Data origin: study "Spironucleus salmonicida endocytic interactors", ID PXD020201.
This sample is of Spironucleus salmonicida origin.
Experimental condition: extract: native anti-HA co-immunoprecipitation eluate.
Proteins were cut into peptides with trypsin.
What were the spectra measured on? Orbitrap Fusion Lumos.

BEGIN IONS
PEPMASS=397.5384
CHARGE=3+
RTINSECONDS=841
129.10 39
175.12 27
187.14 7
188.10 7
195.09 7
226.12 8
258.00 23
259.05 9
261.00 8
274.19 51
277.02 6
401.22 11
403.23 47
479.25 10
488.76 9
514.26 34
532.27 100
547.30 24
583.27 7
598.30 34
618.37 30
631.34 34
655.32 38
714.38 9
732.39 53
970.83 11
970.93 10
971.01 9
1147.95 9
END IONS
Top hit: NTDKTVEEVR 99%
Molecular formula: C48H83N15O20; Monoisotopic mass: 1189.5939 Da; Intensity explained: 55%; Neutral mass: 1189.593 Da
Fragment assignments: y1 175.12, a2 188.10, y2 274.19, y3 403.23, y8-H2O++ 479.25, y4-H2O 514.26, y4 532.27, y5 631.34, y6-H2O 714.38, y6 732.39